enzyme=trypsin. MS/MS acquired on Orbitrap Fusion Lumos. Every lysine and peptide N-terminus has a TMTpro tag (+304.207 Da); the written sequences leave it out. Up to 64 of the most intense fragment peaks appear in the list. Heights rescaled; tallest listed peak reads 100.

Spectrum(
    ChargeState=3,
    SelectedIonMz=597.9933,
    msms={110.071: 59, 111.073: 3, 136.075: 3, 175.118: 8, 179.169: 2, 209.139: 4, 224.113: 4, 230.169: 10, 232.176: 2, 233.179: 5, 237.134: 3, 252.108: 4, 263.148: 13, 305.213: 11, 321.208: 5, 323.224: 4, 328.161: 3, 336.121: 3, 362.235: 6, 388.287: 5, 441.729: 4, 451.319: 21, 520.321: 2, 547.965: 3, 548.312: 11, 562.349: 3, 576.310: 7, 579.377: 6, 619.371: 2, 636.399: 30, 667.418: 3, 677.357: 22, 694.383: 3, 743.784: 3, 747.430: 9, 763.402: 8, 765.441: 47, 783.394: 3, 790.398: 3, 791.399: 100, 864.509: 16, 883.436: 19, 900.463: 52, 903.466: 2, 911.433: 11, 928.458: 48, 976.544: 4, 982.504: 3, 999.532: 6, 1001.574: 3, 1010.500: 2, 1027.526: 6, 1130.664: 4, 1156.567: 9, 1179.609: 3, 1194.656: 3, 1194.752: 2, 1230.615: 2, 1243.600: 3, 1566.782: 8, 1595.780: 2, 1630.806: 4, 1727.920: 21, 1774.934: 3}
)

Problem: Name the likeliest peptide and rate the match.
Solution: GWENHVEGQK
Confidence: high, 99%
Other candidates: nothing close

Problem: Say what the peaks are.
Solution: 451.319 (y1); 579.377 (y2); 636.399 (y3); 765.441 (y4); 864.509 (y5); 1001.574 (y6); 362.235 (b1); 548.312 (b2); 677.357 (b3); 791.399 (b4); 928.458 (b5); 1027.526 (b6); 1156.567 (b7); 562.349 (y2-17); 619.371 (y3-17); 747.430 (y4-18); 911.433 (b5-17); 1010.500 (b6-17); 520.321 (a2); 763.402 (a4); 900.463 (a5); 999.532 (a6); 209.139 (int(HV-28)); 224.113 (int(NH-28)); 237.134 (int(HV)); 252.108 (int(NH)); 110.071 (immonium H); 305.213 (tag ion); 111.073 (immonium H M+1)

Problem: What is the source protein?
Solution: Cytoplasmic dynein 1 heavy chain 1 (Dync1h1, Q9JHU4), residues 670 to 679.

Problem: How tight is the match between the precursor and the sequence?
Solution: Expected m/z 597.9926; deviation +1.1 ppm.